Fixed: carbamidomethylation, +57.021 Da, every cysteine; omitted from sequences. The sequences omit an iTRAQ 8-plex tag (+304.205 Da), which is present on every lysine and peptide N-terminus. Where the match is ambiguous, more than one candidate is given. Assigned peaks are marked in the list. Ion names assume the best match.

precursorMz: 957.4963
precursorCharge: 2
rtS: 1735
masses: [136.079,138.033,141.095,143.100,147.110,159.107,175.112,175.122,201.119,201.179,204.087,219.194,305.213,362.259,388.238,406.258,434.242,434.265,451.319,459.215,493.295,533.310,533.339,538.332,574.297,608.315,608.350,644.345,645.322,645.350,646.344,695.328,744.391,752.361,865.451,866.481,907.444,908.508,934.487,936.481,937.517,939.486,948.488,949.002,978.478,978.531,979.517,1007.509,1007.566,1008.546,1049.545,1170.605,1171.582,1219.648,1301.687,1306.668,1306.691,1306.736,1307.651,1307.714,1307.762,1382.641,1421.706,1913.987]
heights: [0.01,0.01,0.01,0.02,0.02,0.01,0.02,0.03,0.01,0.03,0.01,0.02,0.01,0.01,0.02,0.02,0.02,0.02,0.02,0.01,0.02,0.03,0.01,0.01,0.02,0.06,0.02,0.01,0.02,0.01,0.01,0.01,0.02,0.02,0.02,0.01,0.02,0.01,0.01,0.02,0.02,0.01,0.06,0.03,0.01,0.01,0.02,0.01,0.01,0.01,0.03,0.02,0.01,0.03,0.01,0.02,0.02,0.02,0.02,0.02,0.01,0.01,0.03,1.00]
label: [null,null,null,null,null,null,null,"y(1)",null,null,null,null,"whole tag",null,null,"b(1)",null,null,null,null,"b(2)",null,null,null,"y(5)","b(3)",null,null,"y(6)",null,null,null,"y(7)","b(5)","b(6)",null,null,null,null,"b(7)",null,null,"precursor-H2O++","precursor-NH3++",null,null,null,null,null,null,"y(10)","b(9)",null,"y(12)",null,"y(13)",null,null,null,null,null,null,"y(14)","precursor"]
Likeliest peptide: TSDSGLAAYVAGQVDR
Assignment confidence: 99%
Modifications: only the fixed ones
Calculated mass: 1912.9797 Da
Precursor mass error: -0.9 ppm
Explained intensity: 68%
Backbone bonds with an ion: 11 of 15
Precursor neutral mass: 1912.978 Da

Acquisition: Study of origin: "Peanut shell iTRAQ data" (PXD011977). Sample organism: Arachis hypogaea. Experimental condition: run type: fraction series; material: shell; extract: high-pH reversed-phase peptide fraction; itraq channels: mixed treatment conditions. Peptides were produced with trypsin as the protease. Spectrometer: TripleTOF 5600.